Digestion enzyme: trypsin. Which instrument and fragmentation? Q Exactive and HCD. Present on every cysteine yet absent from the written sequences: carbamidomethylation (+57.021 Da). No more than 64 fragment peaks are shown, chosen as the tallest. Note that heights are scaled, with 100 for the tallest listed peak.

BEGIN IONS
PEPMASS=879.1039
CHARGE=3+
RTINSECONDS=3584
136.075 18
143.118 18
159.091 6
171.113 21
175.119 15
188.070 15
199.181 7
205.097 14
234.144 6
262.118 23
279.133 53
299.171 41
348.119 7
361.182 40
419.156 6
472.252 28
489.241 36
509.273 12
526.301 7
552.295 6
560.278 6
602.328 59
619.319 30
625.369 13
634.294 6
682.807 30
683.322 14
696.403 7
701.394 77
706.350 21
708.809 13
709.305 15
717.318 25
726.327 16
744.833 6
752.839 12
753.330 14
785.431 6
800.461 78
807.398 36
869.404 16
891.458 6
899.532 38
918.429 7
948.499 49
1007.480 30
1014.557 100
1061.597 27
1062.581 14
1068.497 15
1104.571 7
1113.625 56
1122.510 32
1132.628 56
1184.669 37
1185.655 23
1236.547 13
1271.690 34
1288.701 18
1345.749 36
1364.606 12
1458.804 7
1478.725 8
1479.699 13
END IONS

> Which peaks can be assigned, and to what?
175.119 y1 +R | 361.182 y3 +GE | 489.241 y4 +Q | 602.328 y5 +L | 701.394 y6 +V | 800.461 y7 +V | 899.532 y8 +V | 1014.557 y9 +D | 1113.625 y10 +V | 1184.669 y11 +A | 1271.690 y12 +S | 472.252 b4 | 619.319 b5 +F | 706.350 b6 +S | 807.398 b7 +T | 1007.480 b9 +AE | 1122.510 b10 +D | 1236.547 b11 +N | 1364.606 b12 +Q | 682.807 b12 2+ | 726.327 b13 2+ +S | 918.429 b17 2+ | 717.318 b13-H2O 2+ | 752.839 b14-H2O 2+ | 753.330 b14-NH3 2+ | 143.118 internal-AV-CO | 171.113 internal-AV | 299.171 internal-LQG

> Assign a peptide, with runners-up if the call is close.
RSEVFSTAEDNQSAVDVVVLQGER
Conf.: near certain

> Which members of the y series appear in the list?
y1, y3, y4, y5, y6, y7, y8, y9, y10, y11 and y12.

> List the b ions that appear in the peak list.
b4, b5, b6, b7, b9, b10, b11, b12, b13 and b17.